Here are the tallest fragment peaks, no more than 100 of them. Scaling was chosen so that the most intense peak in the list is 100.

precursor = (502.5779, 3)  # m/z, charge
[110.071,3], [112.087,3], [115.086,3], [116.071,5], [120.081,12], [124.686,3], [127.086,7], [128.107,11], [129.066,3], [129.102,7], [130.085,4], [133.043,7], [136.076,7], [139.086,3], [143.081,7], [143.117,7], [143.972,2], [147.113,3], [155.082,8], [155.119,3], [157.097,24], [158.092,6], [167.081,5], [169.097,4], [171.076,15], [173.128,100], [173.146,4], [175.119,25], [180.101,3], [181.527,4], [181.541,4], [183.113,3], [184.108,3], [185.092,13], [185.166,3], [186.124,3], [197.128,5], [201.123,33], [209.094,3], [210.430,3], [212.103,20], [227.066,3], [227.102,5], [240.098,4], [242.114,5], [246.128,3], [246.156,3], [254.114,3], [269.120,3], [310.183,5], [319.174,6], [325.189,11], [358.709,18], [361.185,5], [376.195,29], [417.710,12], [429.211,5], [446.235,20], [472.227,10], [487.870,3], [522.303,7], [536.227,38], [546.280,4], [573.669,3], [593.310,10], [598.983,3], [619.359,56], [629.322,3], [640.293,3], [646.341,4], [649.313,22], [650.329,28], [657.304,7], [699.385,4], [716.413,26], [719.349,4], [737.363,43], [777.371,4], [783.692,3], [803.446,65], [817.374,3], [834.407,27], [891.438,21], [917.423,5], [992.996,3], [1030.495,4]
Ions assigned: y1 +R (175.119); y3 +SG (319.174); y4 +G (376.195); y5 +C(+57.02) (536.227); y6 +L (649.313); y7 +Q (777.371); b2 +VT (201.123); y1-NH3 (158.092); y8-NH3 (817.374); y9-CH4SO (917.423); b2-H2O (183.113); a2 (173.128); PNL internal (325.189); PNLM(+15.99) internal (472.227); PNLM(+15.99)GQ internal (657.304); immonium R-NH3 (112.087); immonium C(cam) (133.043)
Peptide candidates:
#1 VTPNLM(+15.99)GQLC(+57.02)GSGR (confidence 99%)
Formula: C60H104N20O21S2; Monoisotopic mass: 1504.7126 Da; Explained intensity: 33%; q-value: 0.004; Precursor neutral mass: 1504.712 Da

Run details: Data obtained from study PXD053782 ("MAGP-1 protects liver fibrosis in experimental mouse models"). Organism: Mus musculus. The sample: material: liver extracellular matrix scaffold; genotype: wild type (Mfap2+/+ littermate); treatment: carbon tetrachloride (CCl4) injection; time: 8 weeks of CCl4; extract: decellularized insoluble matrix, in-solution digest. The peptides come from proteins digested with trypsin. Spectra from LTQ Orbitrap Elite, fragmentation method HCD.